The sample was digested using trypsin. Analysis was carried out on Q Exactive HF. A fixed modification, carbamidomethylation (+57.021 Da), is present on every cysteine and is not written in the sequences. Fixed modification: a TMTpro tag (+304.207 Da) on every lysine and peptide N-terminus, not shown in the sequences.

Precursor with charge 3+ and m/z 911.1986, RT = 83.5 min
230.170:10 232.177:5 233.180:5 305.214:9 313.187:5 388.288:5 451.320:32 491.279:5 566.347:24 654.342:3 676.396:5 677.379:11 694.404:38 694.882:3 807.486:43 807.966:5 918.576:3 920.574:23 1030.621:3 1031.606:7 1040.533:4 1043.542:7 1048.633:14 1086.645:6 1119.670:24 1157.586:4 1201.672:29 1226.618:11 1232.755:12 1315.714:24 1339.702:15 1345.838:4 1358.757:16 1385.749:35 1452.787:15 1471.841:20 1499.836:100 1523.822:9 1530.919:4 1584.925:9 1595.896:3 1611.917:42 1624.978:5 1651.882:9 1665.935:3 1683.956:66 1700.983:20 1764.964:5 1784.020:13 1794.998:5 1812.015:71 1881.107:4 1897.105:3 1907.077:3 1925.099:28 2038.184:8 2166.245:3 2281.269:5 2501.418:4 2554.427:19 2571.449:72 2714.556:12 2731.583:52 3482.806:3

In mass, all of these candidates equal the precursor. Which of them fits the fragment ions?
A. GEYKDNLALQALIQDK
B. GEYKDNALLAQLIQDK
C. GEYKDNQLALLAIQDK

B, sequence GEYKDNALLAQLIQDK.

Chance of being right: 0.99
Peak annotations: 305.21 is intact tag, 313.19 is int(LAQ), 451.32 is y(1), 491.28 is b(2), 566.35 is y(2), 654.34 is b(3), 676.40 is y(3)-18, 677.38 is y(3)-17, 694.40 is y(3), 807.49 is y(4), 920.57 is y(5), 1030.62 is y(6)-18, 1031.61 is y(6)-17, 1048.63 is y(6), 1086.65 is b(4), 1119.67 is y(7), 1201.67 is b(5), 1232.76 is y(8), 1315.71 is b(6), 1345.84 is y(9), 1471.84 is a(8), 1499.84 is b(8), 1530.92 is y(11), 1595.90 is b(9)-17, 1665.94 is b(10)-18, 1683.96 is b(10), 1784.02 is a(11), 1795.00 is b(11)-17, 1812.02 is b(11), 1897.11 is a(12), 1907.08 is b(12)-18, 1925.10 is b(12), 2038.18 is b(13), 2166.25 is b(14), 2281.27 is b(15), 2731.58 is prec